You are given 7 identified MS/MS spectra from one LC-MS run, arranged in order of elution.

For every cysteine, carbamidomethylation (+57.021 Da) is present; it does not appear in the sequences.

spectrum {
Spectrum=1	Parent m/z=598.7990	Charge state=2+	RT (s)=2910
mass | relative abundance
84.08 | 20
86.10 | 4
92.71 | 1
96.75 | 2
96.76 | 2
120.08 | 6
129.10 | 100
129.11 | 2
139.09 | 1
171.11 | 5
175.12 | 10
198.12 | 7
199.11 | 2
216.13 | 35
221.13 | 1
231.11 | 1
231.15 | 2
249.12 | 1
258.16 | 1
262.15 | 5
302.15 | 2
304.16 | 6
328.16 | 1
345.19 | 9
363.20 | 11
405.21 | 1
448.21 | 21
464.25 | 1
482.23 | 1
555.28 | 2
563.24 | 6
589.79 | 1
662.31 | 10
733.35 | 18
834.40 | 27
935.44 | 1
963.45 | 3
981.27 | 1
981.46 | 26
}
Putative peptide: SKFTAVDGSER (prob. 0.99)
Error: +0.1 ppm
Share of listed intensity explained: 65%
Identified fragments:
y1: 175.12
y2: 304.16
y4: 448.21
y5: 563.24
y6: 662.31
y7: 733.35
y8: 834.40
y9: 981.46
y10++: 555.28
b2: 216.13
b3: 363.20
b4: 464.25
y9-H2O: 963.45
y9-H2O++: 482.23
b2-H2O: 198.12
b2-NH3: 199.11
b3-H2O: 345.19
parent-H2O++: 589.79
internal-AV: 171.11
internal-FT-CO: 221.13
internal-FT-H2O: 231.11
internal-FT: 249.12
K-NH3 immonium: 84.08
F immonium: 120.08

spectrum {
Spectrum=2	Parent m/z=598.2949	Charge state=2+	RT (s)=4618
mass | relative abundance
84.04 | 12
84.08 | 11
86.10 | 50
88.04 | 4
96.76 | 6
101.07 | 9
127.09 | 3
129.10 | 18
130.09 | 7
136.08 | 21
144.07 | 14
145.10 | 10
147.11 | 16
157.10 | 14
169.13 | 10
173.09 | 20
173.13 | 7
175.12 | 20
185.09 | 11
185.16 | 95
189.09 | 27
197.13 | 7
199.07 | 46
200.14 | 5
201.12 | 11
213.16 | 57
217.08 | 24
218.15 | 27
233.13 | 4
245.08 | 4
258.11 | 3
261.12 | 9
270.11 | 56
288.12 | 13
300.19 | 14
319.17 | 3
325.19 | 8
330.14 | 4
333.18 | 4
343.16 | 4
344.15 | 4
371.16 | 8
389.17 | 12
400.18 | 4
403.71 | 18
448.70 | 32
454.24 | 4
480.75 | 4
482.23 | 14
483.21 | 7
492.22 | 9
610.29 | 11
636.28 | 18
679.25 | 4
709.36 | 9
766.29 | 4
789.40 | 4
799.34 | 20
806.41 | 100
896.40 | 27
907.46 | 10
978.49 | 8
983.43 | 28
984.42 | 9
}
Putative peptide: VLSPYSSEDAK (prob. 0.99)
Error: -1.3 ppm
Share of listed intensity explained: 60%
Identified fragments:
y1: 147.11
y2: 218.15
y3: 333.18
y6: 636.28
y7: 799.34
y7++: 400.18
y8: 896.40
y8++: 448.70
y9: 983.43
y9++: 492.22
b2: 213.16
b3: 300.19
y1-H2O: 129.10
y1-NH3: 130.09
y2-H2O: 200.14
y2-NH3: 201.12
y9-H2O++: 483.21
a2: 185.16
internal-SP-CO: 157.10
internal-SP: 185.09
internal-SE-CO: 189.09
internal-SE-H2O: 199.07
internal-SE: 217.08
internal-PY-CO: 233.13
internal-ED: 245.08
internal-PY: 261.12
internal-PYSSED: 679.25
E-H2O immonium: 84.04
K-NH3 immonium: 84.08
L/I immonium: 86.10
D immonium: 88.04
Y immonium: 136.08

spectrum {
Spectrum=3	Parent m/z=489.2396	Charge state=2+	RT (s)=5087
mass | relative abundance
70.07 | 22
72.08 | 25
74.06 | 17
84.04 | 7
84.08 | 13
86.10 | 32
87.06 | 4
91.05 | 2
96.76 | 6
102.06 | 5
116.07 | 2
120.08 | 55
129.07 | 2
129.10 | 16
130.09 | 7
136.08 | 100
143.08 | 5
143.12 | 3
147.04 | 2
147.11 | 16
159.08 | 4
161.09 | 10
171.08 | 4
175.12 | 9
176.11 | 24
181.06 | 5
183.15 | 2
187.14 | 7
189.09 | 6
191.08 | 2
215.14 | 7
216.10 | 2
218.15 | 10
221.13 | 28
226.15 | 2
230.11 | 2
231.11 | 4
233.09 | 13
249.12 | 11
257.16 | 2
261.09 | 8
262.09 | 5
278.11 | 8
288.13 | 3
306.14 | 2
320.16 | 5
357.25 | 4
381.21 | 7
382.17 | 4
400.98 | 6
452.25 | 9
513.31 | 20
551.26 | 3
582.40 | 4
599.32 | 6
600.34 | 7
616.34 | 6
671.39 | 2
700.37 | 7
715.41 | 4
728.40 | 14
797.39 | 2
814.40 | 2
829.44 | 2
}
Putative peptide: YNTFAYAK (prob. 0.99)
Error: -0.8 ppm
Share of listed intensity explained: 46%
Identified fragments:
y1: 147.11
y2: 218.15
y3: 381.21
y4: 452.25
y5: 599.32
y6: 700.37
y7: 814.40
b2: 278.11
y1-H2O: 129.10
y1-NH3: 130.09
y7-NH3: 797.39
b2-NH3: 261.09
internal-AYA: 306.14
internal-TFA: 320.16
T immonium: 74.06
K-NH3 immonium: 84.08
N immonium: 87.06
F immonium: 120.08
Y immonium: 136.08

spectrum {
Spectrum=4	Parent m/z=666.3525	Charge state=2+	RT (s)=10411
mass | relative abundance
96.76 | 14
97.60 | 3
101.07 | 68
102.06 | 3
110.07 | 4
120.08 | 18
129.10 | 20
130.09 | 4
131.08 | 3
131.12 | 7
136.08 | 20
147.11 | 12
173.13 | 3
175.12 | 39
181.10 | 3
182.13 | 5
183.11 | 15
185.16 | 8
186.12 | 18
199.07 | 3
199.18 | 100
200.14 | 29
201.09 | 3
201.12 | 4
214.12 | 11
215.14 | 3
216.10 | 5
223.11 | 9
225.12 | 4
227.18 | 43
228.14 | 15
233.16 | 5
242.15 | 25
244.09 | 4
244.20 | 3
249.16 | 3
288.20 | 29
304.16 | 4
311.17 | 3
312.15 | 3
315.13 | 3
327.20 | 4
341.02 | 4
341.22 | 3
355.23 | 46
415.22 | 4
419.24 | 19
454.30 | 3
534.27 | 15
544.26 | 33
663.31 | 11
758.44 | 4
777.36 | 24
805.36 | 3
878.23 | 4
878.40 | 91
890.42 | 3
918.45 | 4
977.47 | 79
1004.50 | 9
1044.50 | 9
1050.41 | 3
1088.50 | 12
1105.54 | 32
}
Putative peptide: LLQVTNEDMIR (prob. 0.99)
Error: -0.8 ppm
Share of listed intensity explained: 76%
Identified fragments:
y1: 175.12
y2: 288.20
y3: 419.24
y4: 534.27
y5: 663.31
y6: 777.36
y7: 878.40
y8: 977.47
y9: 1105.54
b2: 227.18
b3: 355.23
b9: 1044.50
y9-NH3: 1088.50
y9-H2O++: 544.26
a2: 199.18
internal-VT-CO: 173.13
internal-VT-H2O: 183.11
internal-QV-CO: 200.14
internal-VT: 201.12
internal-TN: 216.10
internal-QV: 228.14
internal-LQ: 242.15
internal-NE: 244.09
internal-LQV: 341.22
Q immonium: 101.07
E immonium: 102.06

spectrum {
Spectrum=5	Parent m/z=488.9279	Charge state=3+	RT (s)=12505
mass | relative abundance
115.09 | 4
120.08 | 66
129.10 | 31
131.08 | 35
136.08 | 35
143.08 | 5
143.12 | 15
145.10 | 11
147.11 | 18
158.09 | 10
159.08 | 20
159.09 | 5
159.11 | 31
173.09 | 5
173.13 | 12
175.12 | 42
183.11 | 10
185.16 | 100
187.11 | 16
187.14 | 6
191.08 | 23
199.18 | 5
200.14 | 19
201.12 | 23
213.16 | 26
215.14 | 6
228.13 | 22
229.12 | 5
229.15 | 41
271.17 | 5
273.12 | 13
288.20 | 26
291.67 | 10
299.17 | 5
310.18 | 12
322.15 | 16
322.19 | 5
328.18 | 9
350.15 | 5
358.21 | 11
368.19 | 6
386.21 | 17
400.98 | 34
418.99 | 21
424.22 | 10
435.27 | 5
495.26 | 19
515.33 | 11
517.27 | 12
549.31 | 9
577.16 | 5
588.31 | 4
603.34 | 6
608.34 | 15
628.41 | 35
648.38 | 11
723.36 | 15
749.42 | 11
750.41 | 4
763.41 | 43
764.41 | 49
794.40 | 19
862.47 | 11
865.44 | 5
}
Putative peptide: SAGGIITAADLANYK (prob. 0.99)
Error: -0.1 ppm
Share of listed intensity explained: 27%
Identified fragments:
y1: 147.11
y2: 310.18
y3: 424.22
y4: 495.26
y5: 608.34
y6: 723.36
y7: 794.40
y8: 865.44
b2: 159.08
b4: 273.12
b5: 386.21
y1-H2O: 129.10
b5-H2O: 368.19
a2: 131.08
a5: 358.21
internal-GGI: 228.13
internal-LAN: 299.17
Y immonium: 136.08
Looks chimeric with: LVDVNIFR (2+), giving y1 175.12, b2 213.16, y2 322.19, b3 328.18, y3 435.27, y4 549.31, y5 648.38, y6 763.41, y7 862.47

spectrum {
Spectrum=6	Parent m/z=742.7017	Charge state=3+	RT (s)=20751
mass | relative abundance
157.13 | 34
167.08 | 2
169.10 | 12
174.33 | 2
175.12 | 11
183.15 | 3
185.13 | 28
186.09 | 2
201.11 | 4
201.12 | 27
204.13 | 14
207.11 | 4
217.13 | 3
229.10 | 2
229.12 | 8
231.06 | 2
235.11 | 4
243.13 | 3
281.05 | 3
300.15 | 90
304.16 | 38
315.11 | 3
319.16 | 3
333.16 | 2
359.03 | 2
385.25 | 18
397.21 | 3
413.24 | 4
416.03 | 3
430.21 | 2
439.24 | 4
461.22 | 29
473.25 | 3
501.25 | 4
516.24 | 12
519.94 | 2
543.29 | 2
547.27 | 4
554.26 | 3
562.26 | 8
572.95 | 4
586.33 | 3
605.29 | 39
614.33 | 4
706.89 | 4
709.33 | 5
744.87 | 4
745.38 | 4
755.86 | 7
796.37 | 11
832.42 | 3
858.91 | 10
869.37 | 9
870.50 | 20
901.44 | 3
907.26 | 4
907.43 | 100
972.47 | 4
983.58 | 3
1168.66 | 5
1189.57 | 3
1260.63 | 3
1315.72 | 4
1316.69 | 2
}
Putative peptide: ALDIPPMLDAEDISTKPDER (prob. 0.99)
Error: -2.4 ppm
Share of listed intensity explained: 62%
Identified fragments:
y1: 175.12
y2: 304.16
y4: 516.24
y6: 745.38
y7: 832.42
y8++: 473.25
y10: 1189.57
y13++: 744.87
y15++: 858.91
y16++: 907.43
b2: 185.13
b3: 300.15
b4: 413.24
a2: 157.13
a4: 385.25
internal-PM-CO: 201.11
internal-IS: 201.12
internal-PM: 229.10
internal-LD: 229.12
internal-IPPM: 439.24
internal-PPMLD: 554.26
Looks chimeric with: APFGQLPILEVDGK (2+), giving b2 169.10, y2 204.13, y3 319.16, b5 501.25, y5 547.27, b6 614.33, y9 983.58, y11 1168.66

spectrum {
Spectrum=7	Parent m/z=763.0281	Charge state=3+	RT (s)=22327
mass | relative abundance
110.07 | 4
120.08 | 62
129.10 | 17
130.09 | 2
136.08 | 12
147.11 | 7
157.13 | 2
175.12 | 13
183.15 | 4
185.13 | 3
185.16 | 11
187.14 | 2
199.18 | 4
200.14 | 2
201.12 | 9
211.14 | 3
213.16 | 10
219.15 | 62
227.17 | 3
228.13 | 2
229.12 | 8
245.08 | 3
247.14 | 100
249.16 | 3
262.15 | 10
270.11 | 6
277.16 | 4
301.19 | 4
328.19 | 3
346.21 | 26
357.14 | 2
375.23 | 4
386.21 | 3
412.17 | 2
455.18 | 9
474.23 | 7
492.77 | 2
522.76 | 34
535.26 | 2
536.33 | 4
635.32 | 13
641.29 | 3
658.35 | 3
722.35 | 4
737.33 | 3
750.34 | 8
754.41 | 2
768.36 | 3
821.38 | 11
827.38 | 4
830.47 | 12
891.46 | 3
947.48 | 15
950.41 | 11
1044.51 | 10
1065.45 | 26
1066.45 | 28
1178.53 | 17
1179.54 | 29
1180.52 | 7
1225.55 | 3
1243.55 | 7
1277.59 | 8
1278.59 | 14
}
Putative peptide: ISSEHSVSPGDFPPLAMMQEK (prob. 0.90)
Error: -1.6 ppm
Share of listed intensity explained: 29%
Identified fragments:
y1: 147.11
y4: 535.26
y6: 737.33
y8: 947.48
y8++: 474.23
y9: 1044.51
y9++: 522.76
b2: 201.12
b6: 641.29
b8: 827.38
b12: 1243.55
y1-H2O: 129.10
y1-NH3: 130.09
y3-H2O: 386.21
b7-H2O: 722.35
b12-H2O: 1225.55
internal-PGD: 270.11
internal-SPGD: 357.14
H immonium: 110.07
F immonium: 120.08

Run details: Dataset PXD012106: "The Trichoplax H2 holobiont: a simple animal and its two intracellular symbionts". The sample was prepared from Trichoplax sp. H2. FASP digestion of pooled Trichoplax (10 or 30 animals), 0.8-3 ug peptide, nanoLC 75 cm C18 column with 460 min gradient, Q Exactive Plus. Recorded for this sample: material: whole animals. Protease: trypsin. The fragmentation method was HCD.